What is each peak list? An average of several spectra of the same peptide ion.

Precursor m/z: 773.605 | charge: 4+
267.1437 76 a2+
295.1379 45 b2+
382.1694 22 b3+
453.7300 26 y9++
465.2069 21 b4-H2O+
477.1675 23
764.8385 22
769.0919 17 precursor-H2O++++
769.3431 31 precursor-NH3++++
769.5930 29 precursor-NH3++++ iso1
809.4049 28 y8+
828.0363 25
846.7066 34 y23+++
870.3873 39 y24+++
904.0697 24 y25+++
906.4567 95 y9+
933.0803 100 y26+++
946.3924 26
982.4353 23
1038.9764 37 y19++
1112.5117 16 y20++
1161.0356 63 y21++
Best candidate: FFSTAGC[Carbamidomethyl]PFGASC[Carbamidomethyl]HFLHNFPGGYQAVSK, probability 90%
Modified residues: carbamidomethylation on C7 and carbamidomethylation on C13
Chemical formula: C142H195N37O38S2
Cleavages seen: 9 of 27
Order taken from the database: G6-C7, G10-F19, G21-K28

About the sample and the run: Sample from Zea mays. The fragments were produced by CID.